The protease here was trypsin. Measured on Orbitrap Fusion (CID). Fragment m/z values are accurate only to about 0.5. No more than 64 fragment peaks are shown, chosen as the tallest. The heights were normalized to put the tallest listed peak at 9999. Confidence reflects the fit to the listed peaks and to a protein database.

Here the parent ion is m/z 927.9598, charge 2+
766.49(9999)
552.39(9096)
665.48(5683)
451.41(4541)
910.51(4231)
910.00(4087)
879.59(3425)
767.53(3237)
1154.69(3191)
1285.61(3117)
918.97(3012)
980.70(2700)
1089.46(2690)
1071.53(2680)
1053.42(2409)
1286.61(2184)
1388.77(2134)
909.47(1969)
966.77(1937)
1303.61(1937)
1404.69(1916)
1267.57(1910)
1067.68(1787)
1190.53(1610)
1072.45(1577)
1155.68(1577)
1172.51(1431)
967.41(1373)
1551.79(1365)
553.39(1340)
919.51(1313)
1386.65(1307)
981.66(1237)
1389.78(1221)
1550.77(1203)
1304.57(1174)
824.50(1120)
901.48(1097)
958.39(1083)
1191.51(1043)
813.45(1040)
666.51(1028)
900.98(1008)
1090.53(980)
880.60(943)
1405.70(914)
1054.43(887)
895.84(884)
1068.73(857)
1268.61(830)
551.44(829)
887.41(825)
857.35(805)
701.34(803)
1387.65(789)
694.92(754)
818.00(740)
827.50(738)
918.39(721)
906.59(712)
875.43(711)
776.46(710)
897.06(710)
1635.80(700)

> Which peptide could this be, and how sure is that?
{"DSTYSM[Oxidation]SSTLTLTK[iTRAQ8plex]": 0.99}

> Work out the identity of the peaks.
451.41 is y1; 552.39 is y2; 553.39 is y2 13C; 665.48 is y3; 666.51 is y3 13C; 694.92 is y10^2; 701.34 is b6; 766.49 is y4; 767.53 is y4 13C; 776.46 is y11^2; 818.00 is y12-H2O^2; 857.35 is b8-H2O; 875.43 is b8; 879.59 is y5; 880.60 is y5 13C; 918.97 is parent-H2O^2; 958.39 is b9-H2O; 980.70 is y6; 981.66 is y6 13C; 1067.68 is y7; 1068.73 is y7 13C; 1071.53 is b10-H2O; 1072.45 is b10-H2O 13C; 1089.46 is b10; 1090.53 is b10 13C; 1154.69 is y8; 1155.68 is y8 13C; 1172.51 is b11-H2O; 1190.53 is b11; 1191.51 is b11 13C; 1285.61 is b12-H2O; 1286.61 is b12-H2O 13C; 1303.61 is b12; 1304.57 is b12 13C; 1386.65 is b13-H2O; 1388.77 is y10; 1389.78 is y10 13C; 1404.69 is b13; 1405.70 is b13 13C; 1551.79 is y11; 1635.80 is y12-NH3

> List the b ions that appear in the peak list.
b6, b8, b10, b11, b12 and b13.

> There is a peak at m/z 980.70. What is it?
That's y6 at m/z 980.70, in other words the last 6 residues (TLTLTK), charge 1+.

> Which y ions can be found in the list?
y1, y2, y3, y4, y5, y6, y7, y8, y10 and y11.